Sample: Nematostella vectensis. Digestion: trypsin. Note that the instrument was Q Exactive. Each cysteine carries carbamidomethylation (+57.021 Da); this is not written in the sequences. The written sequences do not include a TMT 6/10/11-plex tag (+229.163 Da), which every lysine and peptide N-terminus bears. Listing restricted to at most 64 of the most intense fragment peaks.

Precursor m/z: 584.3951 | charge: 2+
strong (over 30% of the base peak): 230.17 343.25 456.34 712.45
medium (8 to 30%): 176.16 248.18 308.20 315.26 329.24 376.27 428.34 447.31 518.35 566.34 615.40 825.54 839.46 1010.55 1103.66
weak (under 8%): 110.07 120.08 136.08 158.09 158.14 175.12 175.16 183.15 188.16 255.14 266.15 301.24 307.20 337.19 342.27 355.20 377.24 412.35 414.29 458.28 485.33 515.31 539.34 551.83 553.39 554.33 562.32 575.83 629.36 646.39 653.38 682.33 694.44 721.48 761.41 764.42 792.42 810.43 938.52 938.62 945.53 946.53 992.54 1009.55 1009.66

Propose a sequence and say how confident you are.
{"LLPPAAK": "high, 99%"}

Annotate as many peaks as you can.
376.27 y(1)+ +K
447.31 y(2)+ +A
518.35 y(3)+ +A
615.40 y(4)+ +P
308.20 y(4)++
712.45 y(5)+ +P
825.54 y(6)+ +L
343.25 b(1)+ +L
456.34 b(2)+ +L
553.39 b(3)+ +P
721.48 b(5)+ +PA
315.26 a(1)+
428.34 a(2)+
266.15 int. PPA
337.19 int. PPAA
230.17 tag ion

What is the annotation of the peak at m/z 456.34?
The peak at m/z 456.34 is the ion b(2)+, which here means the first 2 residues (LL), charge 1+.